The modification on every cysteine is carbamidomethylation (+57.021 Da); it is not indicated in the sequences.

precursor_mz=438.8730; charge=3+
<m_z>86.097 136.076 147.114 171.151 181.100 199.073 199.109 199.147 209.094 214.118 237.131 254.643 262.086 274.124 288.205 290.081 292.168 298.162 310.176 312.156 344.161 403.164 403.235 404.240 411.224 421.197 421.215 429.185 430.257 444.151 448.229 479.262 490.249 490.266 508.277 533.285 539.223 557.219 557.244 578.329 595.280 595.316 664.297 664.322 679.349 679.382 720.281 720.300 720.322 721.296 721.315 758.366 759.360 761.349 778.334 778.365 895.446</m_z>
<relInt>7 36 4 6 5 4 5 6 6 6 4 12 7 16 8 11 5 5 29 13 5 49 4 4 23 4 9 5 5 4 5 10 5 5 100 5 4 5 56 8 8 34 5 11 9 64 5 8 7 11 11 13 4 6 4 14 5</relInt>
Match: ICEPGYSPTYK
P(correct): 0.99
PTMs: only the fixed ones
Matched intensity: 59%
Bond coverage: 8 of 10
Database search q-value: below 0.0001
Protein: Cathepsin B (CTSB, P07858)
Protein positions: 210-220
Species: Homo sapiens
Order not fixed by the main ion series: I1-C2, P4-G5
Assignments: 86.097 -> immonium L/I | 136.076 -> immonium Y | 147.114 -> y1 | 199.109 -> int(PT) | 254.643 -> y4 2+ | 262.086 -> int(CE-CO) | 274.124 -> b2 | 290.081 -> int(CE) | 292.168 -> y2-H2O | 298.162 -> y5 2+ | 310.176 -> y2 | 403.164 -> b3 | 411.224 -> y3 | 490.266 -> y4-H2O | 508.277 -> y4 | 539.223 -> b5-H2O | 557.244 -> b5 | 595.316 -> y5 | 720.300 -> b6 | 758.366 -> y6

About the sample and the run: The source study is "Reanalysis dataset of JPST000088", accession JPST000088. The sample was obtained from Homo sapiens. For digestion, trypsin was used. Mass spectrometer used: TripleTOF 5600.